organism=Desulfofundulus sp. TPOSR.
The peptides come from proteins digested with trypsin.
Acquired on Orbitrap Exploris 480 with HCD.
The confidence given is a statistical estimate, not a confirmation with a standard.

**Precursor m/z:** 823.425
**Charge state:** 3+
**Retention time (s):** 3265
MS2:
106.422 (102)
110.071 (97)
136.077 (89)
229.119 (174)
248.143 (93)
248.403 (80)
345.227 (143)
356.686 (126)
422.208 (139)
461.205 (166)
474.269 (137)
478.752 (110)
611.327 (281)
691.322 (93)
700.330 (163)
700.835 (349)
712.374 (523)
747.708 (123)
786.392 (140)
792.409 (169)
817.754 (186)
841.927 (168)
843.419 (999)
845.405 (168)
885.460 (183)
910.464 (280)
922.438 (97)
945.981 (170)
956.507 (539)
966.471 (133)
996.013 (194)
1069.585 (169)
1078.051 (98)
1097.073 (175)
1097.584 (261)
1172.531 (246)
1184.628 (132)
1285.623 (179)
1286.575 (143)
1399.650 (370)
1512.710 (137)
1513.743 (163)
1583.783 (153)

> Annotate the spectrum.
{"110.071": "immonium H", "136.077": "immonium Y", "229.119": "b(2)", "345.227": "y(3)", "356.686": "y(6)^2+", "422.208": "y(7)^2+", "461.205": "b(4)-18", "474.269": "y(4)", "478.752": "y(8)^2+", "611.327": "y(5)", "691.322": "b(13)-18^2+", "700.330": "b(13)^2+", "712.374": "y(6)", "786.392": "b(7)", "792.409": "y(14)^2+", "841.927": "y(15)^2+", "843.419": "y(7)", "885.460": "b(8)", "910.464": "y(16)^2+", "945.981": "y(17)^2+", "956.507": "y(8)", "1069.585": "y(9)", "1172.531": "b(11)", "1285.623": "b(12)", "1399.650": "b(13)", "1512.710": "b(14)", "1583.783": "y(14)"}

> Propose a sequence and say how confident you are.
IDSYVAHVGDDINLIMTHELGR, probable

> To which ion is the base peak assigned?
The identity of the m/z 843.419 peak is y(7): the last 7 residues (MTHELGR), charge 1+.

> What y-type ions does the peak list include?
y3, y4, y5, y6, y7, y8, y9, y14, y15, y16 and y17.

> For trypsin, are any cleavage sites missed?
None.

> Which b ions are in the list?
b2, b7, b8, b11, b12, b13 and b14.